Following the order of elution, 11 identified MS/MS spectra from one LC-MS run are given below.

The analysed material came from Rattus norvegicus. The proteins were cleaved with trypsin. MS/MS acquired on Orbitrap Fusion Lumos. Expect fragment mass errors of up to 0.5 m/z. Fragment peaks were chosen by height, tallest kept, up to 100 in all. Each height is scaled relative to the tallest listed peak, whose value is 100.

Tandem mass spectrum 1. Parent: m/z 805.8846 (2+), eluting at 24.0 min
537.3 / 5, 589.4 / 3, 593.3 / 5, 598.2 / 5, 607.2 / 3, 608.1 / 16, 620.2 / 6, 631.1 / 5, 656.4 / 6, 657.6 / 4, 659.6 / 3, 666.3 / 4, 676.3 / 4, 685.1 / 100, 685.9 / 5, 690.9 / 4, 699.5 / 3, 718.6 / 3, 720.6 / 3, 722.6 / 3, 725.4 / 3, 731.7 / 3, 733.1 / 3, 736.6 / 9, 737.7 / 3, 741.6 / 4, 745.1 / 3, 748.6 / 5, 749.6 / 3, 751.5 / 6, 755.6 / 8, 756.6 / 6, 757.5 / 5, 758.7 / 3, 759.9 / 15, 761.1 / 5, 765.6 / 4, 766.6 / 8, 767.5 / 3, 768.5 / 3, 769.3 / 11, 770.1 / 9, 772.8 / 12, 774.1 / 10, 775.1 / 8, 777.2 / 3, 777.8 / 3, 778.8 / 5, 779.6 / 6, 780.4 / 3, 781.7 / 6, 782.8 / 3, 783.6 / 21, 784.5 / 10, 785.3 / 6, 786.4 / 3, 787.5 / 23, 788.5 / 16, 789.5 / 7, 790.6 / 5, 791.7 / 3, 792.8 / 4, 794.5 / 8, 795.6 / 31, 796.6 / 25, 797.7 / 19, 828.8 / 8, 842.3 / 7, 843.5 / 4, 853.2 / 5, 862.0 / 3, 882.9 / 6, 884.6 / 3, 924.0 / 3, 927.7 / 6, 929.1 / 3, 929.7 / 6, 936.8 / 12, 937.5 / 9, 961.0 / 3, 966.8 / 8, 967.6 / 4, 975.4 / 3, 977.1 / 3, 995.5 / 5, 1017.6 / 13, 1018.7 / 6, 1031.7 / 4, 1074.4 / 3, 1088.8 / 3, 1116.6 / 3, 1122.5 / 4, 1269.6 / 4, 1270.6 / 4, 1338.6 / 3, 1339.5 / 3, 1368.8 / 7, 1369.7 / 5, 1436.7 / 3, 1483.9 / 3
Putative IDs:
1. KNVNC[Carbamidomethyl]SIEESFQR (prob. 99%)
Cleavages seen: 7 of 12; Organism: Rattus norvegicus
Annotated peaks:
| m/z | ion |
|---|---|
| 685.1 | y11(2+) |
| 795.6 | y6 |
| 537.3 | y4 |
| 598.2 | b5-H2O |
| 995.5 | y8 |
| 1269.6 | y10 |
| 666.3 | y5 |
| 1270.6 | y10 13C |
| 1074.4 | b9 |
| 1436.7 | b12 |

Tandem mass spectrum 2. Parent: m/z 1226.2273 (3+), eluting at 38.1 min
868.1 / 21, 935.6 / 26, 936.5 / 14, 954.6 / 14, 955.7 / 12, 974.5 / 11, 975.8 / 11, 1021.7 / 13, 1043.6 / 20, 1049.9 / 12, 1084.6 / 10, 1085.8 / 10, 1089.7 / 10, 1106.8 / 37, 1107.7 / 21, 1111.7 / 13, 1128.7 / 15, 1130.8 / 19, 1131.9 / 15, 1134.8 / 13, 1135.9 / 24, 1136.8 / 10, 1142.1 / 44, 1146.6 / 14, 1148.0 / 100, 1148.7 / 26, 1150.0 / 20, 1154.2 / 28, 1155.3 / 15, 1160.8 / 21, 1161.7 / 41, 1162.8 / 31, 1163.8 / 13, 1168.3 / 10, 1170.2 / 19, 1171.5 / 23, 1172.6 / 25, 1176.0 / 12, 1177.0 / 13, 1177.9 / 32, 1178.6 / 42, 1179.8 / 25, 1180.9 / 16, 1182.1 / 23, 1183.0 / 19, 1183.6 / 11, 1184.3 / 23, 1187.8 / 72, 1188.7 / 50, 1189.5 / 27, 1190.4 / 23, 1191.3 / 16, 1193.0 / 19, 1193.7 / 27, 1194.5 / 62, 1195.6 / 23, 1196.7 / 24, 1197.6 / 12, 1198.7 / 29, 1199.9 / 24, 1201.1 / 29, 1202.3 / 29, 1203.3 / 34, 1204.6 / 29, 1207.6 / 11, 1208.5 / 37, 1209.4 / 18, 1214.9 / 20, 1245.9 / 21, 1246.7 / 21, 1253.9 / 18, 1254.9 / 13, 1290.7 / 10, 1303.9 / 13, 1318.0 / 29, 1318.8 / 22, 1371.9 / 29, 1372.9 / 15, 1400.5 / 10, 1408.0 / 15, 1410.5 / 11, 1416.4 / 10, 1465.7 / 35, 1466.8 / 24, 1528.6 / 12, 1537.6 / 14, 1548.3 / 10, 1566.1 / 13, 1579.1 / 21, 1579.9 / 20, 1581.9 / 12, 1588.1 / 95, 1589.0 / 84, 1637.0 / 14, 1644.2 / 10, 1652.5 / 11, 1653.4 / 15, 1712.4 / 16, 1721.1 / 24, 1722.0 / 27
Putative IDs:
1. VHHEPQLSDKVHNDAQNFDYDHDAFLGAEEAK (prob. 90%)
Cleavages seen: 8 of 31; Organism: Rattus norvegicus
Annotated peaks:
| m/z | ion |
|---|---|
| 1588.1 | y28(2+) |
| 1187.8 | y11 |
| 1188.7 | y11 13C |
| 1106.8 | b19(2+) |
| 1465.7 | y13 |
| 1177.9 | b31(3+) |
| 935.6 | y9 |
| 1721.1 | y30(2+) |
| 1466.8 | y13 13C |
| 1171.5 | b10 |
| 936.5 | y9 13C |
| 1652.5 | y29(2+) |

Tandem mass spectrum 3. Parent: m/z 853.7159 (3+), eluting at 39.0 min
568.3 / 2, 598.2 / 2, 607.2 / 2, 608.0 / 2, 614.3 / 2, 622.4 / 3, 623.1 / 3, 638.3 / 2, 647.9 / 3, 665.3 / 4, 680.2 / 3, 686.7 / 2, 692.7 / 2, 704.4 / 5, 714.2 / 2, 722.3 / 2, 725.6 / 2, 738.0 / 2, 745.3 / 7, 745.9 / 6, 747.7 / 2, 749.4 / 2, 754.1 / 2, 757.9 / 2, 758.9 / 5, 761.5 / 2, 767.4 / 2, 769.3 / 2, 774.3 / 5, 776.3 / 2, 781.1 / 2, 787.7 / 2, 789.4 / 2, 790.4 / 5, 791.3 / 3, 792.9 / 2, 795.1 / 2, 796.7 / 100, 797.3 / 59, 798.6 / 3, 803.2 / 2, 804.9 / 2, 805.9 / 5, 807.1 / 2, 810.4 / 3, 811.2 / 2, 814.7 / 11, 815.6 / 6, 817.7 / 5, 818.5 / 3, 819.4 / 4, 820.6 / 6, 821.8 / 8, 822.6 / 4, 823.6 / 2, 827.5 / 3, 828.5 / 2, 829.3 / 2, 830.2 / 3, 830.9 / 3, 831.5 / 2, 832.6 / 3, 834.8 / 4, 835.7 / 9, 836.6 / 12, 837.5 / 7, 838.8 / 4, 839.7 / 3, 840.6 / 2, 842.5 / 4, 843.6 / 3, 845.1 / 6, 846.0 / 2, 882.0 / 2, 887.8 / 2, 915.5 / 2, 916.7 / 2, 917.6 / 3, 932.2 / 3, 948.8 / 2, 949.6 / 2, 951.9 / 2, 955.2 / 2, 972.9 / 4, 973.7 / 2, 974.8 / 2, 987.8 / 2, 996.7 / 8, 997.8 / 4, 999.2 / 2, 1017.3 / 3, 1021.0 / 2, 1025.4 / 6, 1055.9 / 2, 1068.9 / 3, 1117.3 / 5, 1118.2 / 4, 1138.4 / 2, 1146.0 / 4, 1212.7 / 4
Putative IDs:
1. GDPGPSGPPGLPGDDGERGDDGEVGPR (prob. 90%)
Cleavages seen: 6 of 26; Organism: Rattus norvegicus
Annotated peaks:
| m/z | ion |
|---|---|
| 796.7 | y25(3+) |
| 814.7 | y16(2+) |
| 996.7 | y20(2+) |
| 665.3 | b8 |
| 819.4 | b10 |
| 614.3 | y6 |
| 568.3 | b7 |

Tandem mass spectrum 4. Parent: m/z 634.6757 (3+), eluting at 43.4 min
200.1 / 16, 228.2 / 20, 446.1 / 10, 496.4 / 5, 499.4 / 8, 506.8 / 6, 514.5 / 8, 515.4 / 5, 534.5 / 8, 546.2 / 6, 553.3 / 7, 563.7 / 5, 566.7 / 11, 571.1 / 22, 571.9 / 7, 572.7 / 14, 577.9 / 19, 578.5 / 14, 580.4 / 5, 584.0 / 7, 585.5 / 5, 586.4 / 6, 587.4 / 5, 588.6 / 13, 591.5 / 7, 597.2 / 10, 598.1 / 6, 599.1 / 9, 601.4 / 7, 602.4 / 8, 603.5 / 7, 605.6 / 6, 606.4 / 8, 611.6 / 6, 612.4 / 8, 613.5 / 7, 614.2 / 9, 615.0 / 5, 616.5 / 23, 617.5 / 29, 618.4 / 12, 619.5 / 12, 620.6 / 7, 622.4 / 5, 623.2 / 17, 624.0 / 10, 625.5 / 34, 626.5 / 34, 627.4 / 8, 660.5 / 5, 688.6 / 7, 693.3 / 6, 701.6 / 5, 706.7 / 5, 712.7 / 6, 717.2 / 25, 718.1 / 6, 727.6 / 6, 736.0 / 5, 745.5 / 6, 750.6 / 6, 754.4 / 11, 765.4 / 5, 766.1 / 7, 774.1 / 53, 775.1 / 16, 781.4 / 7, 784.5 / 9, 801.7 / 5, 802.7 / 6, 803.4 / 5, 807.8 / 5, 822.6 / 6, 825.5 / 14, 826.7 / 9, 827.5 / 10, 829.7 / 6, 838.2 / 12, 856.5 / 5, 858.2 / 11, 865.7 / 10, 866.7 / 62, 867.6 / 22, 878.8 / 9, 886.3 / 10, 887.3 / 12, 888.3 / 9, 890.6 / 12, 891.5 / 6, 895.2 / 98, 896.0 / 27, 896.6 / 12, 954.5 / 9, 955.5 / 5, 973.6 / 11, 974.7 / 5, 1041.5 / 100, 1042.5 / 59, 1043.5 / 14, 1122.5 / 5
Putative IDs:
1. LGGQNYELHPEKYILK (prob. 99%)
Cleavages seen: 9 of 15; Organism: Rattus norvegicus
Annotated peaks:
| m/z | ion |
|---|---|
| 895.2 | y15(2+) |
| 866.7 | y14(2+) |
| 774.1 | y12(2+) |
| 626.5 | y10-H2O(2+) |
| 717.2 | y11(2+) |
| 571.1 | y9(2+) |
| 228.2 | b3 |
| 200.1 | a3 |
| 838.2 | y13(2+) |
| 890.6 | y7 |
| 597.2 | y15(3+) |
| 878.8 | b15(2+) |
| 514.5 | y8(2+) |
| 506.8 | b9(2+) |
| 891.5 | y7 13C |

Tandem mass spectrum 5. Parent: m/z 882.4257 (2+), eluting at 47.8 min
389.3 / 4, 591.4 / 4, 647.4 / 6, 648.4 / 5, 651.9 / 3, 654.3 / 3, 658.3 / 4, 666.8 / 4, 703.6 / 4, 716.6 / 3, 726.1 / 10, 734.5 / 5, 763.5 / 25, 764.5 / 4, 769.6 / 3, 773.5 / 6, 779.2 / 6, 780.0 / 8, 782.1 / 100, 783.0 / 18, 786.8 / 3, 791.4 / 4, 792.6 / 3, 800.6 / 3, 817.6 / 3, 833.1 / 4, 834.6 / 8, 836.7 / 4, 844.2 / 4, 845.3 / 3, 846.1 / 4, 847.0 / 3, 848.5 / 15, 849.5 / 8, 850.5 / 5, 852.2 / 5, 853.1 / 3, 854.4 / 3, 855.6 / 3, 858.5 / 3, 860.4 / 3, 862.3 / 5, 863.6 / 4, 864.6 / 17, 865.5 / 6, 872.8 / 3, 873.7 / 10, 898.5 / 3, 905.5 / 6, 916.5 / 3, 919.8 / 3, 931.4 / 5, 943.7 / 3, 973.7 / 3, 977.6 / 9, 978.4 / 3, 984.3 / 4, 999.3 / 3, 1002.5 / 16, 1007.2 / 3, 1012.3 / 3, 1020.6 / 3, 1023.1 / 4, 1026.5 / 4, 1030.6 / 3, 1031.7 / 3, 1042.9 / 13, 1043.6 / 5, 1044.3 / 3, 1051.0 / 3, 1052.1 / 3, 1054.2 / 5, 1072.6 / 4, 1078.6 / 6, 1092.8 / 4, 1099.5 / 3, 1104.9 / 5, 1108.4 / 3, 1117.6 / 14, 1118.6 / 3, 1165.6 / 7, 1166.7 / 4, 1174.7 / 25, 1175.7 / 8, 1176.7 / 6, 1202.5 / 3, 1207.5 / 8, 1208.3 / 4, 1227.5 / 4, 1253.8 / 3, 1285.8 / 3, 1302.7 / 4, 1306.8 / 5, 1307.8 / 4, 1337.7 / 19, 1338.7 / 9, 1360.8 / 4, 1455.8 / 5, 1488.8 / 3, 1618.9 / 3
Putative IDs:
1. TVLLGDSTEGGSGWQEK (prob. 99%)
Cleavages seen: 13 of 16
Annotated peaks:
| m/z | ion |
|---|---|
| 782.1 | y15(2+) |
| 1174.7 | b13 |
| 1337.7 | y13 |
| 848.5 | y8 |
| 1117.6 | b12 |
| 873.7 | precursor-H2O(2+) |
| 726.1 | y14(2+) |
| 977.6 | y9 |
| 1338.7 | y13 13C |
| 1175.7 | b13 13C |
| 849.5 | y8 13C |
| 1165.6 | y11 |
| 647.4 | y5 |
| 1078.6 | y10 |
| 734.5 | y6 |
| 1360.8 | b14 |
| 791.4 | y7 |
| 1166.7 | y11 13C |
| 916.5 | b9 |
| 1488.8 | b15 |
| 1030.6 | b11 |
| 769.6 | b8-H2O |
| 898.5 | b9-H2O |
| 792.6 | y7 13C |
| 973.7 | b10 |
| 1118.6 | b12 13C |

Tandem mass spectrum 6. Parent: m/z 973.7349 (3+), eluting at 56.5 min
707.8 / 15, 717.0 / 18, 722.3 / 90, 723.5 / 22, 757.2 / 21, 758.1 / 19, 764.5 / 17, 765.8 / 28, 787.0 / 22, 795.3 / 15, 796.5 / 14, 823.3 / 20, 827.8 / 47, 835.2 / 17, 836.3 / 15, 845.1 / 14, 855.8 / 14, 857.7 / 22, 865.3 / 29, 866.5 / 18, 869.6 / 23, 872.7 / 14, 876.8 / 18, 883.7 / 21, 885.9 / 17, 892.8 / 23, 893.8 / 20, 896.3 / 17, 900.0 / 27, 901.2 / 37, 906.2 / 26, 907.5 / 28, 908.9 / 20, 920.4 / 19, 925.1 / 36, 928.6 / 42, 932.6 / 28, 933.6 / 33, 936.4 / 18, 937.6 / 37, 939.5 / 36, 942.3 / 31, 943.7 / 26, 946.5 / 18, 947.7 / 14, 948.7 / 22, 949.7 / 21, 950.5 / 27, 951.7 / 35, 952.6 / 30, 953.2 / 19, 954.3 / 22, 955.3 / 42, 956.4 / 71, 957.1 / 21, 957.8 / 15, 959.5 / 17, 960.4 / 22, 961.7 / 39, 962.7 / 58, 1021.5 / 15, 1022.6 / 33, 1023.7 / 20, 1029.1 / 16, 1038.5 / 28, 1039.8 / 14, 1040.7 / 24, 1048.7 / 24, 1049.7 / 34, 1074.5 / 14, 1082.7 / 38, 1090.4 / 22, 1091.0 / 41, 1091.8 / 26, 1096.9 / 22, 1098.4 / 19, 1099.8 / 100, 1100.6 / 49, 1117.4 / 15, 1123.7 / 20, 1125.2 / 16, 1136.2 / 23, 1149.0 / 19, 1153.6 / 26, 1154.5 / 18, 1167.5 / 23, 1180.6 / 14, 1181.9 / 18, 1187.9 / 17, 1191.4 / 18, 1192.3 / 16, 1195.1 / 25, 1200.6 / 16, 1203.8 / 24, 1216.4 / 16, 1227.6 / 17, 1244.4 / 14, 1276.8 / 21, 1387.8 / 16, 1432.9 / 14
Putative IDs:
1. GFYEVDYNTFHDTYETNTPSC[Carbamidomethyl]C[Carbamidomethyl]AK (prob. 90%)
Cleavages seen: 7 of 23; Organism: Rattus norvegicus
Annotated peaks:
| m/z | ion |
|---|---|
| 1099.8 | b18(2+) |
| 722.3 | y6 |
| 937.6 | y8 |
| 1038.5 | y9 |
| 1167.5 | y10 |
| 723.5 | y6 13C |
| 1276.8 | y21(2+) |
| 823.3 | y7 |
| 795.3 | b13(2+) |

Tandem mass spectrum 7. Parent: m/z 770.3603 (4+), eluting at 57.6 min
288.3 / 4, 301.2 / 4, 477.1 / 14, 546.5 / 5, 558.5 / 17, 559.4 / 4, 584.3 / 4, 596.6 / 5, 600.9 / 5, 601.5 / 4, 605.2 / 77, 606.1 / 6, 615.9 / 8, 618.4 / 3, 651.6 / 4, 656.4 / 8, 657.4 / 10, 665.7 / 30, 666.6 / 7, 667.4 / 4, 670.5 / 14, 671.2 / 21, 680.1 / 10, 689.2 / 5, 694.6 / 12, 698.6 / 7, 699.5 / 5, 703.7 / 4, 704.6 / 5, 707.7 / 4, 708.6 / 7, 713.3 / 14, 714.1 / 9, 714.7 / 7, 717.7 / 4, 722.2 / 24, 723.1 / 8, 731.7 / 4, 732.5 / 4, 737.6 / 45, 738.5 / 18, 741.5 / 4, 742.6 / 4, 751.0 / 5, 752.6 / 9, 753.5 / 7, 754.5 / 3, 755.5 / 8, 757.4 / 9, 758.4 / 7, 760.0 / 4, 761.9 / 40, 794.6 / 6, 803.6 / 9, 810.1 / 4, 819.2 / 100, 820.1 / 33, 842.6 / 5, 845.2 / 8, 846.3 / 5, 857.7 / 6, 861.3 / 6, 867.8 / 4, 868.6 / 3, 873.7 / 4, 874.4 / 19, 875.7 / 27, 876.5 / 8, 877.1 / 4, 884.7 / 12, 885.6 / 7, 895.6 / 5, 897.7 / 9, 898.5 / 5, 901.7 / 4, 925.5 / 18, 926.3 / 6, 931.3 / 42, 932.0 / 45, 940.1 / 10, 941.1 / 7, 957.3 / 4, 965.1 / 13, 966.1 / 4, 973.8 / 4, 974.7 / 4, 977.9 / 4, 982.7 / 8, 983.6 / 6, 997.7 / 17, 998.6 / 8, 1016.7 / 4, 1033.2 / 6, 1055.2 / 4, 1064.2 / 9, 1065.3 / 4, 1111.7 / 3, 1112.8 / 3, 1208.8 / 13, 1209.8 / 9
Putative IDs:
1. WTTAPKPTMADELYDQDYPIHSVEDR (prob. 99%)
Cleavages seen: 13 of 25
Annotated peaks:
| m/z | ion |
|---|---|
| 819.2 | y13(2+) |
| 605.2 | y5 |
| 737.6 | y12(2+) |
| 931.3 | y24(3+) |
| 665.7 | y16(3+) or b12(2+) |
| 875.7 | y14(2+) |
| 722.2 | b13(2+) |
| 997.7 | y16(2+) |
| 558.5 | y9(2+) |
| 477.1 | y8(2+) |
| 965.1 | y25(3+) |
| 680.1 | y11(2+) |
| 940.1 | y15(2+) |
| 657.4 | a6 |
| 803.6 | b14(2+) |
| 897.7 | y23(3+) |
| 1064.2 | b18(2+) |
| 615.9 | y10(2+) |
| 606.1 | y5 13C |
| 288.3 | b2 |

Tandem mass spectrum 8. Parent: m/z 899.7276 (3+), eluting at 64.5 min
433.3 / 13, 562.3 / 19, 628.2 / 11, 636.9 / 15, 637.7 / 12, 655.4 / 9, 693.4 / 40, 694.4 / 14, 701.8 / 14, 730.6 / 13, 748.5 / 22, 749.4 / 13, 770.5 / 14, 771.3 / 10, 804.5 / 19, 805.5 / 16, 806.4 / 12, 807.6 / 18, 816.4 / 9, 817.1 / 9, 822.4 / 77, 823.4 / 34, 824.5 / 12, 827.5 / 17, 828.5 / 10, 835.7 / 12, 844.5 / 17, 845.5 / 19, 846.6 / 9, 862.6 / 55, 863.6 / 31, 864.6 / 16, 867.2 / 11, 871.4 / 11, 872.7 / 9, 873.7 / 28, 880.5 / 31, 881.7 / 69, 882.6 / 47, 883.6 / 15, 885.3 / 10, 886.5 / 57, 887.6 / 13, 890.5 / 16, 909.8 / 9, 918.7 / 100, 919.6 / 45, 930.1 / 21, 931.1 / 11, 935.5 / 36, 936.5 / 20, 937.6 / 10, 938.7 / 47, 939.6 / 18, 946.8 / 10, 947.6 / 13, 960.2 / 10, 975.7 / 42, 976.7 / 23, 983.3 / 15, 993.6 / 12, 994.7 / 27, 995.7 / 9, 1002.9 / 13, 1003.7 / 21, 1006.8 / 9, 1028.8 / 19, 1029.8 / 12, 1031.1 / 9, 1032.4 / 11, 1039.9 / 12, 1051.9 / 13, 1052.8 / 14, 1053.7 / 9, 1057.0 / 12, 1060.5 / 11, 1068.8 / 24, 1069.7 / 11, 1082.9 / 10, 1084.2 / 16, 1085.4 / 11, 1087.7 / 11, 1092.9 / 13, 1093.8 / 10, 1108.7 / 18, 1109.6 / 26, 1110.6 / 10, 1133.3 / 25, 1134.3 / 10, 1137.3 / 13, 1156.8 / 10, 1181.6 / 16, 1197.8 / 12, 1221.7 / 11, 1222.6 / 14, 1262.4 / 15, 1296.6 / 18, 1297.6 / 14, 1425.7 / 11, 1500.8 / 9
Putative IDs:
1. ELDKVYNPQNAEDDMIEMEEER (prob. 99%)
Cleavages seen: 15 of 21; Organism: Rattus norvegicus
Annotated peaks:
| m/z | ion |
|---|---|
| 918.7 | y15(2+) |
| 822.4 | y6 |
| 862.6 | b7 |
| 938.7 | b16(2+) |
| 975.7 | y16(2+) |
| 693.4 | y5 |
| 935.5 | y7 |
| 823.4 | y6 13C |
| 863.6 | b7 13C |
| 1133.3 | b19(2+) |
| 1068.8 | b18(2+) |
| 748.5 | b6 |
| 936.5 | y7 13C |
| 845.5 | b7-NH3 |
| 562.3 | y4 |
| 1296.6 | y10 |
| 844.5 | b7-H2O |
| 1181.6 | y9 |
| 1262.4 | b21(2+) |
| 636.9 | b11(2+) |
| 1297.6 | y10 13C |
| 694.4 | y5 13C |
| 433.3 | y3 |
| 749.4 | b6 13C |
| 1197.8 | b20(2+) |
| 1057.0 | y17(2+) |
| 1087.7 | b9 |
| 816.4 | b14(2+) |
| 846.6 | b7-NH3 13C |

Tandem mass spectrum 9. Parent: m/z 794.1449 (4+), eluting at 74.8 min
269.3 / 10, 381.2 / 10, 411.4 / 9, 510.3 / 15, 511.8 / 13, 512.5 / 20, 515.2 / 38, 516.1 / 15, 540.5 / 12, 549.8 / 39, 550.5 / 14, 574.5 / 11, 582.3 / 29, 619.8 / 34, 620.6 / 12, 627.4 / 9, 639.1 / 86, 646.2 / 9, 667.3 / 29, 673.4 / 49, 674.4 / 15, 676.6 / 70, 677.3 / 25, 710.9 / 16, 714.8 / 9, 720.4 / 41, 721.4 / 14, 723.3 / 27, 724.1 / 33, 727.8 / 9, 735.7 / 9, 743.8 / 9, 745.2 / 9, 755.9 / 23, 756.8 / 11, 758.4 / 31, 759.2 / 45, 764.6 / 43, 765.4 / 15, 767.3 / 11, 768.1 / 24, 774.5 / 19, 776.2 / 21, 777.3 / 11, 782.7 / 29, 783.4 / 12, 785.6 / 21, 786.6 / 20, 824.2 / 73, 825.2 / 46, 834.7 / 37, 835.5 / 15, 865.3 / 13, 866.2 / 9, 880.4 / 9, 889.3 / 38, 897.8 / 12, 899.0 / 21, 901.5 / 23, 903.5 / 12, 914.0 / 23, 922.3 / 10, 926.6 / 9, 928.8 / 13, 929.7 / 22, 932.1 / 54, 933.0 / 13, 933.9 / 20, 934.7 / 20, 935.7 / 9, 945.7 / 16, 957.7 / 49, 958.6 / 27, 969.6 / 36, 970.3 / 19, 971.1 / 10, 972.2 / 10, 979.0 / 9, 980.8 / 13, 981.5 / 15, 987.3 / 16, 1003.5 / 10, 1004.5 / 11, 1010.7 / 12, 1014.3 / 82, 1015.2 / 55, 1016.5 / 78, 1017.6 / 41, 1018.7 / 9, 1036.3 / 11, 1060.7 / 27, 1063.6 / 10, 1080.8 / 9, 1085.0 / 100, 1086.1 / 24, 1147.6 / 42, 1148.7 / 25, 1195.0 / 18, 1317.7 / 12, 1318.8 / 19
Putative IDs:
1. MHAAYIRPGGVHQDLPLGLMDDIYEFSK (prob. 99%)
Cleavages seen: 13 of 27
Annotated peaks:
| m/z | ion |
|---|---|
| 1014.3 | b19(2+) |
| 1016.5 | y8 |
| 824.2 | b15(2+) |
| 676.6 | b19(3+) |
| 932.1 | b25(3+) |
| 673.4 | y5 |
| 957.7 | b18(2+) |
| 764.6 | y13(2+) |
| 1147.6 | y9 |
| 1017.6 | y8 13C |
| 720.4 | b20(3+) |
| 549.8 | b15(3+) |
| 834.7 | b23(3+) |
| 969.6 | y26(3+) or a9 |
| 619.8 | b17(3+) |
| 758.4 | b21(3+) or b14-H2O(2+) |
| 1060.7 | y18(2+) |
| 1148.7 | y9 13C |
| 901.5 | y7 |
| 1195.0 | b22(2+) |
| 674.4 | y5 13C |
| 510.3 | y4 |
| 1317.7 | y11 |
| 574.5 | y9(2+) or b5 |
| 381.2 | y3 |
| 269.3 | b2 |
| 411.4 | b4 |

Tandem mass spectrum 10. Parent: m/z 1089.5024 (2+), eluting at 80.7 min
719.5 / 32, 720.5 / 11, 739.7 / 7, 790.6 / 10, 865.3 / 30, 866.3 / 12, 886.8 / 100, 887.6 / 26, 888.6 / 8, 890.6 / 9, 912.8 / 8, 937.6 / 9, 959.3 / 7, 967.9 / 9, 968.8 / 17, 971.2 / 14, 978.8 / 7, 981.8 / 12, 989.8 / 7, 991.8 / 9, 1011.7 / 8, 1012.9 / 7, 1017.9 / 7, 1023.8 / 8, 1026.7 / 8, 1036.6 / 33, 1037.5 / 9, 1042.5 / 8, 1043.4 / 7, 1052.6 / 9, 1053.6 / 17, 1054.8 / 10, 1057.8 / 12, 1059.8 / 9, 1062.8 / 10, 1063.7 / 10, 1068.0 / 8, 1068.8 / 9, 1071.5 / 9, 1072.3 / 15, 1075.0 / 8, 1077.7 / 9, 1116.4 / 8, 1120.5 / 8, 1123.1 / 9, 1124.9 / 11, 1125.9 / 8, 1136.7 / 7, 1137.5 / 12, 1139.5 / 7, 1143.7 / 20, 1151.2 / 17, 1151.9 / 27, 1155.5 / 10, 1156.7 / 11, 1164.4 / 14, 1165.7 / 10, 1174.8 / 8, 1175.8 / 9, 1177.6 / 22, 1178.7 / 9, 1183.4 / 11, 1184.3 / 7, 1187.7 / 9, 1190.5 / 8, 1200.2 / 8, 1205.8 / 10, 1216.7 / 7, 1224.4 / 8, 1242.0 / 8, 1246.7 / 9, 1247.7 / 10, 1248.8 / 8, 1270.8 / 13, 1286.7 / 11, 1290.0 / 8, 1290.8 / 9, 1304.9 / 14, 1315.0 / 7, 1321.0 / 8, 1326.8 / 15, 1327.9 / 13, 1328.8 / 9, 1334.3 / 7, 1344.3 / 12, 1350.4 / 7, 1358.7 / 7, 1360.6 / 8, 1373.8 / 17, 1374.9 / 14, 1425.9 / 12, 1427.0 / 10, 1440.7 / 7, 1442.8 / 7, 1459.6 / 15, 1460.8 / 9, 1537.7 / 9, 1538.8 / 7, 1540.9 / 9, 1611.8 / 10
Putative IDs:
1. ENYPPGFSYADFAPQFTAR (prob. 99%)
Cleavages seen: 7 of 18; Organism: Rattus norvegicus
Annotated peaks:
| m/z | ion |
|---|---|
| 886.8 | y16(2+) |
| 719.5 | y6 |
| 1373.8 | y12 |
| 1459.6 | b13 |
| 1374.9 | y12 13C |
| 720.5 | y6 13C |
| 1286.7 | y11 |
| 790.6 | y7 |
| 1460.8 | b13 13C |
| 1052.6 | y9 |
| 937.6 | y8 |
| 1360.6 | a12 |
| 1442.8 | b13-NH3 |

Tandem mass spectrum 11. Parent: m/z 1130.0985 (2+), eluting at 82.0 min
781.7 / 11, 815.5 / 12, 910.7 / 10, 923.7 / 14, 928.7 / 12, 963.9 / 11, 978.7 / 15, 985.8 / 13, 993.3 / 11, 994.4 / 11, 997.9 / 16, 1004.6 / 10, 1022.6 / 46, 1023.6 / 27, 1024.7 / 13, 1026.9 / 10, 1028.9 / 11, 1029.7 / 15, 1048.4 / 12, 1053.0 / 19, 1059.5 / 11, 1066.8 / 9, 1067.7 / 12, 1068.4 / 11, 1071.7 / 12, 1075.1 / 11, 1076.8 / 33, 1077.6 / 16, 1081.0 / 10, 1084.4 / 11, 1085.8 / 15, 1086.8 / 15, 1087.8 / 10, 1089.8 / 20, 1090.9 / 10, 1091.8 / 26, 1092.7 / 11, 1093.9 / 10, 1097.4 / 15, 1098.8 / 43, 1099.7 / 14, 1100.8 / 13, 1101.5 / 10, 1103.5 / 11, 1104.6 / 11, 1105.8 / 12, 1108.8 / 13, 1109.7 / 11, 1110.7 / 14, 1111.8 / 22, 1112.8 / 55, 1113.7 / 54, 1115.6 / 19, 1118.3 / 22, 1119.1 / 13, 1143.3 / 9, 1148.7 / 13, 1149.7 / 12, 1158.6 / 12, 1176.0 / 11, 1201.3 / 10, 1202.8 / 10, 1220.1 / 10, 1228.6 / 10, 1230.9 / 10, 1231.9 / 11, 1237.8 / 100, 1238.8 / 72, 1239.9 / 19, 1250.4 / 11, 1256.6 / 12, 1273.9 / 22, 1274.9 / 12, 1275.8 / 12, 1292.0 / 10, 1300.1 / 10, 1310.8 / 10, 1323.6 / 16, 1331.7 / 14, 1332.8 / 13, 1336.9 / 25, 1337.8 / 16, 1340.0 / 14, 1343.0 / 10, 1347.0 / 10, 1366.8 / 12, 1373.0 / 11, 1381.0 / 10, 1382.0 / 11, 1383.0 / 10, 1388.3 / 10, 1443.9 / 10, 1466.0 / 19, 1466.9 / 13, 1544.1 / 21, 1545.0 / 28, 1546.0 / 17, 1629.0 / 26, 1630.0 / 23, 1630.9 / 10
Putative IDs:
1. FLEAGIYEVPIVITDSGNPPK (prob. 90%)
Cleavages seen: 6 of 20; Organism: Rattus norvegicus
Annotated peaks:
| m/z | ion |
|---|---|
| 1237.8 | y12 |
| 1238.8 | y12 13C |
| 1022.6 | b9 |
| 1023.6 | b9 13C |
| 1629.0 | y15 |
| 1336.9 | y13 |
| 1630.0 | y15 13C |
| 1466.0 | y14 |
| 1337.8 | y13 13C |
| 1466.9 | y14 13C |
| 815.5 | y8 |
| 928.7 | y9 |
| 1004.6 | b9-H2O |